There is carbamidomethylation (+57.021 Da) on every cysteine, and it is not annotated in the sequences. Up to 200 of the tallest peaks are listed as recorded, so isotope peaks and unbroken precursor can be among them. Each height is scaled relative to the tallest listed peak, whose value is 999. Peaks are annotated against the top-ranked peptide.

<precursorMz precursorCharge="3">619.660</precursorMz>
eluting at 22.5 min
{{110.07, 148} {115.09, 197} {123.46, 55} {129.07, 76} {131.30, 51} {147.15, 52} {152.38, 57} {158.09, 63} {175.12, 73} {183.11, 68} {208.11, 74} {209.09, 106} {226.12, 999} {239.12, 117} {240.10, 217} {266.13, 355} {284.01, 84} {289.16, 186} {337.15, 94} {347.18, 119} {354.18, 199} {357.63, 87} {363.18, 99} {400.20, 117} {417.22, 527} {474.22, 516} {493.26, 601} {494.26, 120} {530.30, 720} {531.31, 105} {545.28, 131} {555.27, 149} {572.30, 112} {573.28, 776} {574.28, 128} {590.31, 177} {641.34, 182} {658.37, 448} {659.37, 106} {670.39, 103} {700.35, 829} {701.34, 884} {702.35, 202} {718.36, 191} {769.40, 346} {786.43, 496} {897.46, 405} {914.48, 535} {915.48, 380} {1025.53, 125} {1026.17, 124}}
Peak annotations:
m/z 175.12: y1 +R
m/z 289.16: y2 +N
m/z 417.22: y3 +Q
m/z 530.30: y4 +L
m/z 658.37: y5 +Q
m/z 786.43: y6 +Q
m/z 914.48: y7 +Q
m/z 226.12: b2 +QP
m/z 363.18: b3 +H
m/z 590.31: b5 +QV
m/z 718.36: b6 +Q
m/z 158.09: y1-NH3
m/z 400.20: y3-NH3
m/z 641.34: y5-NH3
m/z 769.40: y6-NH3
m/z 897.46: y7-NH3
m/z 1025.53: y8-NH3
m/z 208.11: b2-H2O
m/z 209.09: b2-NH3
m/z 474.22: b4-NH3
m/z 572.30: b5-H2O
m/z 573.28: b5-NH3
m/z 700.35: b6-H2O
m/z 701.34: b6-NH3
m/z 266.13: int. HQ
m/z 354.18: int. QPQ
m/z 493.26: int. HQVQ
m/z 110.07: imm. H
m/z 494.26: int. HQVQ iso1
m/z 531.31: y4 iso1
m/z 574.28: b5-NH3 iso1
m/z 659.37: y5 iso1
m/z 702.35: b6-NH3 iso1
m/z 915.48: y7 iso1
Leading candidate: QPHQVQPQQQQLQNR
Estimated probability: 0.99
Explained intensity: 86%; From protein: YTH domain-containing family protein 3 (YTHDF3, Q7Z739); Position in protein: 339-353; Taxon: Homo sapiens; Residues whose order the peaks leave open: Q1-P2, Q4-V5, P7-Q8

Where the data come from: The sample under study is from Homo sapiens. Fragmentation was done with HCD.